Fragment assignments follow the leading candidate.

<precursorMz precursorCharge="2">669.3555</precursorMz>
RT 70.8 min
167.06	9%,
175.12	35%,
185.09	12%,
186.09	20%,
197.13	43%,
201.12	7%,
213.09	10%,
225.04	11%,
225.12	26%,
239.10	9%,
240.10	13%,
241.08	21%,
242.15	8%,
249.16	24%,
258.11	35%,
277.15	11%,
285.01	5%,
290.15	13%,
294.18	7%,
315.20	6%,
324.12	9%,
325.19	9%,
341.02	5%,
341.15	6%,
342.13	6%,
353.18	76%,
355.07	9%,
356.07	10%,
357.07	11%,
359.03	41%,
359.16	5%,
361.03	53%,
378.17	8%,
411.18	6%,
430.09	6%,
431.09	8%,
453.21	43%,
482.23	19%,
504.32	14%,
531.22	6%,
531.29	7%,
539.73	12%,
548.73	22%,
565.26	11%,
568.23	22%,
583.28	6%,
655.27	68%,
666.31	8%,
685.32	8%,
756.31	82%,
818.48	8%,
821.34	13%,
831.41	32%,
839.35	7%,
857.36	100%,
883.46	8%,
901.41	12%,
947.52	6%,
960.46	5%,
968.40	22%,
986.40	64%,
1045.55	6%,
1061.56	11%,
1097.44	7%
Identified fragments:
294.18 y2
504.32 y4
818.48 y7
947.52 y8
1061.56 y9
531.29 y9(2+)
277.15 b2
353.18 b6(2+)
249.16 a2
Possible identities:
1. YLNEGKEPLFK (prob. 90%)
PTMs: none | Molecular formula: C63H96N14O18 | Monoisotopic mass: 1336.7027 Da | Organism: Aquifex aeolicus | Order not fixed by the main ion series: Y1-L2, G5-K6, P8-L9, F10-K11

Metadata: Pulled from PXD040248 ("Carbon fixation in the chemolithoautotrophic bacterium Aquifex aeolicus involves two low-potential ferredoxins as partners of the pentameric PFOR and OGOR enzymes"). The sample was sourced from Aquifex aeolicus. Sample conditions: strain: VF5; material: cells; medium: SME mineral medium with thiosulfate under H2/CO2; time: late exponential phase; extract: total protein extract (5% SDS), S-Trap digestion. Protease used: trypsin. The spectra come from Q Exactive, and fragmentation was by HCD.